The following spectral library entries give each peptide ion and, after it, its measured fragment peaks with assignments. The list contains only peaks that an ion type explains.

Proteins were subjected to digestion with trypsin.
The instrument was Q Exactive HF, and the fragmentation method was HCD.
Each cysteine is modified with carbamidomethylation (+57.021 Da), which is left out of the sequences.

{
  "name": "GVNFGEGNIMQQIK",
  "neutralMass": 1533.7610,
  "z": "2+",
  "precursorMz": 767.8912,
  "x": [101.071, 120.081, 129.102, 147.113, 157.097, 200.139, 228.134, 234.123, 260.196, 262.117, 271.139, 647.353, 931.497, 1117.573, 1264.629],
  "RelativeIntensity": [13, 23, 77, 54, 25, 100, 55, 28, 44, 15, 90, 57, 54, 95, 42],
  "ann": ["Q immonium", "F immonium", "a2", "y1", "b2", "internal NI-28", "internal NI", "internal NF-28", "y2", "internal NF", "b3", "y5", "y8", "y10", "y11"]
}
ID confidence: strong, 90%